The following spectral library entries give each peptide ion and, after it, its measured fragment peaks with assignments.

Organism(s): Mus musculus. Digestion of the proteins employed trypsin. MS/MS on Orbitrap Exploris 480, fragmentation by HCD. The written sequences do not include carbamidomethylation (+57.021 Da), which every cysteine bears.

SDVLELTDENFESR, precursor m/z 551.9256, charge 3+
110.071(19);
120.081(100) imm(F);
129.102(15);
136.076(24);
147.113(14);
157.061(13);
175.072(12) a2;
175.119(26) y1;
185.165(21) internal VL-28;
203.066(19) b2;
213.160(13) internal VL;
215.139(22) internal LT;
217.082(17) internal TD;
219.113(20);
243.134(31) internal LE;
262.151(39) y2;
267.117(23);
302.135(34) b3;
391.195(37) y3;
415.220(13) b4;
538.262(33) y4;
544.264(25) b5;
591.348(12);
628.341(12);
635.285(20) y5-17;
639.371(32);
652.306(41) y5;
675.403(12);
720.388(11);
736.387(17);
750.332(16);
781.351(27) y6;
788.479(14);
807.419(44);
843.414(12);
879.355(13) y7-17;
896.367(32) y7;
897.383(19);
954.415(19);
997.419(26) y8
Probability correct: 99%

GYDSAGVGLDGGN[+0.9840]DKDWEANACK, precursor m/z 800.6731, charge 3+
129.103(12) y1-18;
136.076(41) imm(Y);
143.118(7);
147.114(6) y1;
193.098(100) a2;
203.067(8) internal DS;
214.119(8) internal GVG;
221.092(40) b2;
256.093(11);
279.098(10) internal YD;
307.144(24) y2;
336.117(23) b3;
423.152(9) b4;
476.178(10) b5-18;
492.225(13) y4;
494.189(6) b5;
563.261(16) y5;
618.767(11) y10^2;
692.304(10) y6;
733.298(19) y13^2;
782.426(8);
790.820(21) y14^2;
847.363(10) y15^2;
867.359(8) y16-17^2;
875.872(79) y16^2;
878.382(14) y7;
905.486(6);
925.412(14) y17^2;
953.918(61) y18^2;
989.431(20) y19^2;
993.418(9) y8;
1032.962(28) y20^2;
1081.955(14) y21-17^2;
1090.468(23) y21^2;
1236.535(23) y10;
1351.555(8) y11;
1352.557(8) y11+i;
1465.617(15) y13;
1466.602(7);
1580.626(13) y14
Probability correct: 98%